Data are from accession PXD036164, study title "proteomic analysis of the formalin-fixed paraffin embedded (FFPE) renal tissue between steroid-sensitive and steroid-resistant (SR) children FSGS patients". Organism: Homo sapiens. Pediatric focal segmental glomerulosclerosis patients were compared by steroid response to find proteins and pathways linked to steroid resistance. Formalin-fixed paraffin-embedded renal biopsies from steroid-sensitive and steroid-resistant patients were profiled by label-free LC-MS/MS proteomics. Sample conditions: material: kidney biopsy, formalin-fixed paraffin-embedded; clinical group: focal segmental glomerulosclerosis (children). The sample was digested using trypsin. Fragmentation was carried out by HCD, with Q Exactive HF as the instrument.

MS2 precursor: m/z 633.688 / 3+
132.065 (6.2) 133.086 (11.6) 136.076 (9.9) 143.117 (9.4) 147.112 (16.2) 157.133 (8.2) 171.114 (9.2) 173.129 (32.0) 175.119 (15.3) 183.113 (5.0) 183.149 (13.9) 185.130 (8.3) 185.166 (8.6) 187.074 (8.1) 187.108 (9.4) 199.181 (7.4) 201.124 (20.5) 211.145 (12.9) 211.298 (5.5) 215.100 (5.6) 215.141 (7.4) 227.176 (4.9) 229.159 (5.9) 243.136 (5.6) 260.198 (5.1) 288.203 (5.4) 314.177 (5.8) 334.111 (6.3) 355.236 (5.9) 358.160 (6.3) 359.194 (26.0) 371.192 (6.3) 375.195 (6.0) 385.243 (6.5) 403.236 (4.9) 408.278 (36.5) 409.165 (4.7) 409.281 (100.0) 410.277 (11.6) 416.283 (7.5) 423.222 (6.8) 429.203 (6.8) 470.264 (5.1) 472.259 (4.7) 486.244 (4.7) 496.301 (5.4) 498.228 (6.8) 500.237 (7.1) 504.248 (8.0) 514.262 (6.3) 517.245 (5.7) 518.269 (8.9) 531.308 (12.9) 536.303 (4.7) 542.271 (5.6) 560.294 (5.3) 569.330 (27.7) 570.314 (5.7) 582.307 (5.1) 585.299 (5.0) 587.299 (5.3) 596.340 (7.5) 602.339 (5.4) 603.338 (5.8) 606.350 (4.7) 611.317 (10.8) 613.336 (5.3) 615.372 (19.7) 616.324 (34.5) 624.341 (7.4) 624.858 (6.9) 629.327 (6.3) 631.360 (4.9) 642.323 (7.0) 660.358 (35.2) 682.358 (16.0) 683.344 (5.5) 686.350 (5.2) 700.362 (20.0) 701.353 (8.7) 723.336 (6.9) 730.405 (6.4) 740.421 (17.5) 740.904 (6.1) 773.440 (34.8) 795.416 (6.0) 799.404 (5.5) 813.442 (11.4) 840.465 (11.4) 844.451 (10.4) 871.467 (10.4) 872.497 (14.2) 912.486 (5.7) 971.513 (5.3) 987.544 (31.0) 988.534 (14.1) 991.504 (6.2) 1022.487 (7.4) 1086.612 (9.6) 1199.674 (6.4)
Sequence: SLADELALVDVLEDK(+27.99)LK
Certainty: good, 90%
Modified residues: formylation on K15 | Explained intensity: 26% | Cleavages seen: 11 of 16 | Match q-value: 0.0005 | Neutral mass: 1898.042 Da | Residues the ladder does not order: S1-L2, A3-A7
Fragment ions: 147.112 y1, 173.129 a2, 183.113 b2-H2O, 201.124 b2, 260.198 y2, 358.160 internal DEL, 416.283 y3, 498.228 b5-H2O, 531.308 y4, 660.358 y5, 700.362 b7, 773.440 y6, 795.416 b8-H2O, 813.442 b8, 872.497 y7, 912.486 b9, 987.544 y8, 1086.612 y9, 1199.674 y10